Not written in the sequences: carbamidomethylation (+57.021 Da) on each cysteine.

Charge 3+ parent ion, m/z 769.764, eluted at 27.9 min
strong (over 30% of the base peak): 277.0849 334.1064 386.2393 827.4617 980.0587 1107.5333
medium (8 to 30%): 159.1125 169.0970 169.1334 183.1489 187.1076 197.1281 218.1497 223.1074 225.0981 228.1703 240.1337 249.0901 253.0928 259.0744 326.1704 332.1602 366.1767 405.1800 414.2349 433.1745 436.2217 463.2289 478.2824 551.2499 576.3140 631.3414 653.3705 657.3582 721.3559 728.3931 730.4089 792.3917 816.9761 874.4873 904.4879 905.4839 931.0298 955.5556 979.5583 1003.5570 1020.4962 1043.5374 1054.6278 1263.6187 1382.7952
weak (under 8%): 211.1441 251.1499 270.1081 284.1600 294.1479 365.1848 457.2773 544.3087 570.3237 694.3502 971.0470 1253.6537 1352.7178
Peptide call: VSYPIN(+0.98)HITNIVKPVSSAPAAK
Confidence: 98%
Modifications: deamidation on N6
Molecular formula: C105H171N27O31
Cleavages seen: 15 of 21
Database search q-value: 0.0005
Protein: Phosphoenolpyruvate carboxykinase (ATP) (pckA, C7GDF5)
Observed mass: 2306.270 Da
Residues whose order the peaks leave open: V1-S2, H7-I8, T9-I11, P19-A20, A21-K22
Fragment annotation: 218.15 is y2; 386.24 is y4; 457.28 is y5; 544.31 is y6; 631.34 is y7; 730.41 is y8; 827.46 is y9; 414.23 is y9++; 955.56 is y10; 478.28 is y10++; 1054.63 is y11; 1382.80 is y14; 816.98 is y16++; 874.49 is y17++; 931.03 is y18++; 979.56 is y19++; 653.37 is y19+++; 187.11 is b2; 1253.65 is b11; 1352.72 is b12; 971.05 is y19-NH3++; 169.10 is b2-H2O; 332.16 is b3-H2O; 159.11 is a2; 169.13 is int(PV-CO); 183.15 is int(PI-CO); 197.13 is int(PV); 211.14 is int(PI); 225.10 is int(N(+0.98)H-CO); 228.17 is int(VK); 240.13 is int(APA); 251.15 is int(HI); 253.09 is int(N(+0.98)H); 284.16 is int(PVS); 326.17 is int(PIN(+0.98)); 366.18 is int(IN(+0.98)H); 463.23 is int(PIN(+0.98)H); 576.31 is int(PIN(+0.98)HI); 980.06 is y19++ iso1

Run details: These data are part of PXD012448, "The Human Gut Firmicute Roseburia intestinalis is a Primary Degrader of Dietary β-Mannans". The sample originates from Roseburia intestinalis L1-82. The sample: strain: L1-82; genome: PRJNA30005; medium: YCFA with 0.5% acetylated galactoglucomannan; time: mid-exponential phase. The digestion used trypsin. Instrument = Q Exactive; fragmentation = HCD.